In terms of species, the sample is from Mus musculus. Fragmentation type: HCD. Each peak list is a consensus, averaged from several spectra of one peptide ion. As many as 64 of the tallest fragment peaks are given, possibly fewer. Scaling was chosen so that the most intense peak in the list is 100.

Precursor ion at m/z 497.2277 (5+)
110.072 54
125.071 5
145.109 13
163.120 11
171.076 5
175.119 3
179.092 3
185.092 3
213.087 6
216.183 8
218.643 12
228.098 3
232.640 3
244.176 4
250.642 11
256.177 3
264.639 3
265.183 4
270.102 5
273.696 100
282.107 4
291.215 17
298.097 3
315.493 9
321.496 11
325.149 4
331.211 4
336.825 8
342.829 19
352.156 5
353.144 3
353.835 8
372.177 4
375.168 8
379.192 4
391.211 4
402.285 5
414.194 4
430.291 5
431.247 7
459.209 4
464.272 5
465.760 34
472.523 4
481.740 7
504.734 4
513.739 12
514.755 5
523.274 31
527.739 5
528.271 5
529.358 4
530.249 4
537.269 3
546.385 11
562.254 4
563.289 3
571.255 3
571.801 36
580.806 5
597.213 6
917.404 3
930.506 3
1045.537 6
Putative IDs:
1) [+144.1021]-VM[+15.9949]HTQC[+57.0215]HSTPDS[+79.9663]AEDVRK[+144.1021] | 0.98
Molecular formula: C92[13C]6H161N30[15N]2O37PS2
Monoisotopic mass: 2481.1021 Da
Bonds covered: 13 of 17
Protein match: Alpha-2-HS-glycoprotein (Ahsg, P29699)
Organism: Mus musculus
Order not fixed by the main ion series: T4-Q5, P10-D11, A13-E14, V16-R17
Matched peaks: 291.215 -> y1 | 546.385 -> y3 | 273.696 -> y3(2+) | 331.211 -> y4(2+) | 431.247 -> y6(2+) | 514.755 -> y7(2+) | 414.194 -> y9(3+) | 244.176 -> b1 | 391.211 -> b2 | 528.271 -> b3 | 264.639 -> b3(2+) | 379.192 -> b5(2+) | 917.404 -> b6 | 459.209 -> b6(2+) | 527.739 -> b7(2+) | 352.156 -> b7(3+) | 571.255 -> b8(2+) | 430.291 -> y2-17 | 529.358 -> y3-17 | 265.183 -> y3-17(2+) | 930.506 -> y7-98 | 465.760 -> y7-98(2+) | 1045.537 -> y8-98 | 523.274 -> y8-98(2+) | 571.801 -> y9-98(2+) | 464.272 -> b3-64 | 562.254 -> b8-18(2+) | 216.183 -> a1 | 185.092 -> internal PD-28 | 213.087 -> internal PD | 256.177 -> internal VR | 270.102 -> internal C[+57.0215]H-28 | 298.097 -> internal C[+57.0215]H | 110.072 -> imm H | 145.109 -> whole tag